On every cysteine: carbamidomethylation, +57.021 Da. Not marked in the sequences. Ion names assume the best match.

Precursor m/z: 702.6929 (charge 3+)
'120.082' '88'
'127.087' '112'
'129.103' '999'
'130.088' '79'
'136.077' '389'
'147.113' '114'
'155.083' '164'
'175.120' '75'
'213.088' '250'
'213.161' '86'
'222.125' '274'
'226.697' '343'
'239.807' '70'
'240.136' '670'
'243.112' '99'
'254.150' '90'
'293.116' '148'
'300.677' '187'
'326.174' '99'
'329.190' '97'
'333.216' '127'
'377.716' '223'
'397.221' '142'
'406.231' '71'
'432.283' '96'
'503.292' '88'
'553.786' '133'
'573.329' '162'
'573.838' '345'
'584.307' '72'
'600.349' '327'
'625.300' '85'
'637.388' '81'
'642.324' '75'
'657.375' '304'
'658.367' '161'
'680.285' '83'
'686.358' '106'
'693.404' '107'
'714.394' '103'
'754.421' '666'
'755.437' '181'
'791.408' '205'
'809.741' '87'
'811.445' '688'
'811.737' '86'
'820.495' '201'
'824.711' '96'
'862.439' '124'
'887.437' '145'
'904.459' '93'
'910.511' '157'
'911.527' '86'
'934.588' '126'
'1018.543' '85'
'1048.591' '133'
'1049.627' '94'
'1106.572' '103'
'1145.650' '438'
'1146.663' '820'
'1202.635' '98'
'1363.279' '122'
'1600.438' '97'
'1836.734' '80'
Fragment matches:
- 811.445: y(9)
- 754.421: y(8)
- 136.077: Imm-Y
- 600.349: y(6)
- 657.375: y(7)
- 377.716: y(8)++
- 300.677: y(6)++
- 910.511: y(10)
- 887.437: b(9)-NH3
- 397.221: y(9)-H2O++
- 243.112: b(3)
- 1202.635: y(12)
- 329.190: y(7)++
- 904.459: b(9)
- 254.150: internal VGP
- 503.292: y(5)
- 625.300: b(7)-NH3
- 642.324: b(7)
- 175.120: y(1)
- 406.231: y(9)++
Putative peptide: AGNLTNAYVYEVGPGPGGITR
Assignment confidence: 99%
PTMs: none
Chemical formula: C93H144N26O30
Error: +1.3 ppm
Bonds covered: 10 of 20
Protein: Dimethyladenosine transferase 1, mitochondrial (TFB1M, Q8WVM0)
Observed mass: 2105.057 Da
Residues whose order the peaks leave open: A1-N3, L4-A7, Y8-V9, Y10-E11, G17-T20

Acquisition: Sample source (organism): Homo sapiens. The study asks how G-quadruplex structures in core promoter DNA influence transcription by identifying nuclear proteins that bind a biotin-labeled G4-forming core promoter DNA. Pull-downs with HEK293T nuclear extract were done with or without the G4-stabilizing ligand TMPyP4 (20 µM). Biotinylated G4-containing core promoter DNA on streptavidin beads incubated with HEK293T nuclear extract ± TMPyP4; on-bead two-step trypsin digestion in urea, C18 StageTip desalting; EASY-nLC Hypersil GOLD C18, 3 h gradient, Orbitrap Exploris 480 with FAIMS Pro. Sample details: strain: HEK293T; material: nuclear extract; extract: pull-down with biotinylated G4-containing core promoter DNA; treatment: vehicle (DMSO). Proteins were cut into peptides with trypsin. Acquisition: HCD on Orbitrap Exploris 480.